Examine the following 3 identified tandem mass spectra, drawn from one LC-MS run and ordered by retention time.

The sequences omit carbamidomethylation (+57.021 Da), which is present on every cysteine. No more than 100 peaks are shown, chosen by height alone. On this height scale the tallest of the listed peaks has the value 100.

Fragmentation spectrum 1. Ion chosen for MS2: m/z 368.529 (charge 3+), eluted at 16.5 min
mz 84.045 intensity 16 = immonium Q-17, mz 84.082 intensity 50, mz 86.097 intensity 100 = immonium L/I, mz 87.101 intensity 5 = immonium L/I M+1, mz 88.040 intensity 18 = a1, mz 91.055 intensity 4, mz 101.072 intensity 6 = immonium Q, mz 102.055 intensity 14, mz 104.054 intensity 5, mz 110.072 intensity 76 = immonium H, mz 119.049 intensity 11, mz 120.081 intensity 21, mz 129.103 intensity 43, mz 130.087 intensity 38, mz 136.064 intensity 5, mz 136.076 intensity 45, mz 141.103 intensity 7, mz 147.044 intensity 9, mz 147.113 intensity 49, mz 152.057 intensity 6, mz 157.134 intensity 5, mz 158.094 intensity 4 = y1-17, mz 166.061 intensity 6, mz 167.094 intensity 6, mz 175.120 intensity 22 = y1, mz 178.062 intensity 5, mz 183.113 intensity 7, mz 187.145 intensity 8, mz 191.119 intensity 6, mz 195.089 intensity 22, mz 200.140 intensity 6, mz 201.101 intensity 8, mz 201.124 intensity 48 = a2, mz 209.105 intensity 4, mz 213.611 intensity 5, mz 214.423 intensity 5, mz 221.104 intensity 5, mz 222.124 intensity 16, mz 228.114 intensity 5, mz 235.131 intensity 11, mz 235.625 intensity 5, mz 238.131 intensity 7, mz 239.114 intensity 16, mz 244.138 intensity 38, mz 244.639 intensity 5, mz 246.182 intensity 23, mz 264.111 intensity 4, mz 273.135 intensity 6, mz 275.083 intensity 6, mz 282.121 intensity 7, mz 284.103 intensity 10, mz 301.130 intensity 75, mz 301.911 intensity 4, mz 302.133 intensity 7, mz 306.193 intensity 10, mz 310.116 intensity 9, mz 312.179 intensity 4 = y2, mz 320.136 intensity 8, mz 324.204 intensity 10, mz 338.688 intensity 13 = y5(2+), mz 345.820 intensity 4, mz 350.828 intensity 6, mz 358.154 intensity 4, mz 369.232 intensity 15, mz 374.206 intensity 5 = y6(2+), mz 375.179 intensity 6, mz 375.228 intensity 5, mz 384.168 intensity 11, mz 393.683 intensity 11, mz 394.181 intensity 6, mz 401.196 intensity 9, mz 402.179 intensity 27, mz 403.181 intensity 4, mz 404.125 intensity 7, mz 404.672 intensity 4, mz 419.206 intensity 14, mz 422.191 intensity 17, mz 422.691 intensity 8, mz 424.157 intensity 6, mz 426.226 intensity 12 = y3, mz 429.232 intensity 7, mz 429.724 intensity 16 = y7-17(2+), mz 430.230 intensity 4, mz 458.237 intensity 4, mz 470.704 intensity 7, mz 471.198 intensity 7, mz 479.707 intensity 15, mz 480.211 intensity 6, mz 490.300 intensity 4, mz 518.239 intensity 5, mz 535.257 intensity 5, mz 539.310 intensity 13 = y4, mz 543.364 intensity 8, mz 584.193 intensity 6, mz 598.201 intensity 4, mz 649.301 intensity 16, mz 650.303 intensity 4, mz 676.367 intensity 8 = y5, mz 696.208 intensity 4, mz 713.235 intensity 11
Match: DLQAHINHR
Estimated probability: 0.99
Theoretical neutral mass: 1102.5632 Da; Protein: E3 ubiquitin-protein ligase Hakai (CBLL1, Q75N03); Order taken from the database: D1-Q3

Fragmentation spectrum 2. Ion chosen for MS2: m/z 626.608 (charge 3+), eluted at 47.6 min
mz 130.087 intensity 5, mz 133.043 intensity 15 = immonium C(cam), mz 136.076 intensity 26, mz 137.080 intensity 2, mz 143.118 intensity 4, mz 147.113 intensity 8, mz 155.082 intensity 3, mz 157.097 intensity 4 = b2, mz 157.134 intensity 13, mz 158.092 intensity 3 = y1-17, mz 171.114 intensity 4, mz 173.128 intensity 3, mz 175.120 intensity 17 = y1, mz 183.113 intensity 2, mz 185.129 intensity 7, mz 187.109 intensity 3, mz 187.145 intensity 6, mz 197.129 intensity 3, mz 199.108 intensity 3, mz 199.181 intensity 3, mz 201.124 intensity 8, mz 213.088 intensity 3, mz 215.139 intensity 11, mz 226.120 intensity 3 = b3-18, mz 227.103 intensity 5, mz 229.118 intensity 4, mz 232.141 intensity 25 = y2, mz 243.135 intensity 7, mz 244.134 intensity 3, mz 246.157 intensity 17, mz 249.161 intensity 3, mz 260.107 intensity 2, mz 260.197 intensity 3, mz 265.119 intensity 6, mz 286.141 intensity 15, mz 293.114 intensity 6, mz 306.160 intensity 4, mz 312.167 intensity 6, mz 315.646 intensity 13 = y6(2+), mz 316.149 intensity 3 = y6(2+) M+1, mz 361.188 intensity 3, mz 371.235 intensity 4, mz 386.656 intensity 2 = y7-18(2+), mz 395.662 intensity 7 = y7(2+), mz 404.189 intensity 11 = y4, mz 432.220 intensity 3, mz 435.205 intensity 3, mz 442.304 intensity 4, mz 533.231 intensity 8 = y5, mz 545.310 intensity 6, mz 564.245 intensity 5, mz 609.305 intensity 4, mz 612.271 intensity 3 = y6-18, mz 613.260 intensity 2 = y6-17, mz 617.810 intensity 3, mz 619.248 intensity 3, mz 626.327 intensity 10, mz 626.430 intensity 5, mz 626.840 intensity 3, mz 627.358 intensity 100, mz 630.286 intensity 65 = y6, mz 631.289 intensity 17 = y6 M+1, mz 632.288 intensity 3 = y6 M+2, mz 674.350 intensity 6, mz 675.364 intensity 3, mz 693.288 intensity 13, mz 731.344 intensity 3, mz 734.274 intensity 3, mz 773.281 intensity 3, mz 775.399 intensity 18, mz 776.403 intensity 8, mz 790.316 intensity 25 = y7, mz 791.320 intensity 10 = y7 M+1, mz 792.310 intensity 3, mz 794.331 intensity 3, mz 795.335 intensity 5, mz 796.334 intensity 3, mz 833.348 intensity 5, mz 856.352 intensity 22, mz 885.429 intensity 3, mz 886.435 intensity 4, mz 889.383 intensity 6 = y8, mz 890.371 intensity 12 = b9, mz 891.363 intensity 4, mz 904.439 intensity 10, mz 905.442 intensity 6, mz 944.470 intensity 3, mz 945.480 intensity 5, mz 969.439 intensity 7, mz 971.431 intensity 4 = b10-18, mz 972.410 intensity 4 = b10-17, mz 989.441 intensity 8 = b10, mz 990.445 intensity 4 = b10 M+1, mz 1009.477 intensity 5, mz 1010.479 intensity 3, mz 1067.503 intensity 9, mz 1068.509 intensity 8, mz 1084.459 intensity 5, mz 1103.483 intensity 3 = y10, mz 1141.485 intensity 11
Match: GVSGSCNIDVVCPEGDGR
Estimated probability: 0.99
Theoretical neutral mass: 1876.8044 Da; Protein: Protease 1 (P15636); Order taken from the database: G1-V2, S3-I8, G15-D16
Probable co-eluting peptide: ALYETELADAR/2 at m/z 626.32, with b2 185.129, y2 246.157, y4 432.220, y5 545.310, y6 674.350, y7 775.399, y8 904.439, y9 1067.503

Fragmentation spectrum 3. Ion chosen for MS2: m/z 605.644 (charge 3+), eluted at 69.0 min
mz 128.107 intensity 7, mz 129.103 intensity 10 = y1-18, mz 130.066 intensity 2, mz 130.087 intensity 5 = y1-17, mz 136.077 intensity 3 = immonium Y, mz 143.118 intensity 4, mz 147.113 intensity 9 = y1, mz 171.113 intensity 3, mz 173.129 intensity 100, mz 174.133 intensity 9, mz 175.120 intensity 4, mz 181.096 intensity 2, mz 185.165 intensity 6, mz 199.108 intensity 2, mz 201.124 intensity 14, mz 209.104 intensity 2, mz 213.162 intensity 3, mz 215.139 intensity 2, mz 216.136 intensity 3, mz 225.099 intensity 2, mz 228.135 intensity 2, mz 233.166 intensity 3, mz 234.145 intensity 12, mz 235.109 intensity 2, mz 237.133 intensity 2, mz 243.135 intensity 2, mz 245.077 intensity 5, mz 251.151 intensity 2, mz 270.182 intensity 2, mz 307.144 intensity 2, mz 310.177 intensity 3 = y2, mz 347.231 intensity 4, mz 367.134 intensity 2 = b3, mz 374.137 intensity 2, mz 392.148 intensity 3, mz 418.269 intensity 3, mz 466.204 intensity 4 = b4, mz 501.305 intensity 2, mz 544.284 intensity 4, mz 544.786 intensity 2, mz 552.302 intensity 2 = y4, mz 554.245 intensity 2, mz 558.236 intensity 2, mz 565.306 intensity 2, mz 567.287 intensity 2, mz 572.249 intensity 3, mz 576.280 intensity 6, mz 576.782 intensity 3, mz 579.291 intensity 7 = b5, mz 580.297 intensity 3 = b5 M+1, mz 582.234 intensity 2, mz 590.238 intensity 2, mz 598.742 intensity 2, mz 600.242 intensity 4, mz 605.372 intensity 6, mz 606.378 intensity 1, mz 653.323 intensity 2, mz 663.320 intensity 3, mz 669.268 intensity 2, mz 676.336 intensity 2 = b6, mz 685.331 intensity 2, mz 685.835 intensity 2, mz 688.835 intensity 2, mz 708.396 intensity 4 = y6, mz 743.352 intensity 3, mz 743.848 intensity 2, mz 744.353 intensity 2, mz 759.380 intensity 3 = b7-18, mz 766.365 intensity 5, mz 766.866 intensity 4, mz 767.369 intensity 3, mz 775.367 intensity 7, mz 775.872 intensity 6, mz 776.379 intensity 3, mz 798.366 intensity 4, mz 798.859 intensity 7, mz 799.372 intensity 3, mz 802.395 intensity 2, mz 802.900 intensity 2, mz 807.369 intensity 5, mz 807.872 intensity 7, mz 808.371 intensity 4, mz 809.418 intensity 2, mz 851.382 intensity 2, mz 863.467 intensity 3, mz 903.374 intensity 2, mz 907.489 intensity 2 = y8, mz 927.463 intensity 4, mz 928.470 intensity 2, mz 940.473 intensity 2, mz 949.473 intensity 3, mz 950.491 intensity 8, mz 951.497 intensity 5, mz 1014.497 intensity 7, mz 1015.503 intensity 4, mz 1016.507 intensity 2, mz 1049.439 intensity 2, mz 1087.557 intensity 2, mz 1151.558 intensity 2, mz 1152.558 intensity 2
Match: HNDVIPTMAQGVIEYK
Estimated probability: 0.90
Theoretical neutral mass: 1813.9033 Da; Protein: [Pyruvate dehydrogenase (acetyl-transferring)] kinase isozyme 1, mitochondrial (PDK1, Q15118); Order taken from the database: H1-D3, T7-M8, A9-Q10, G11-V12, I13-E14
Probable co-eluting peptide: SIEDFAHSSFQM(ox)ALSK/3 at m/z 605.28, with b2 201.124, y2 234.145, y3 347.231, y4 418.269, y5 565.306, y8 927.463, y9 1014.497, y10 1151.558

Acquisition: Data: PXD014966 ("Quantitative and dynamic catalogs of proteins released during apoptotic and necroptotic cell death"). Sample from Homo sapiens. Sample details: time: 1 h; method: label-free. Digested with trypsin. Fragmentation type: HCD.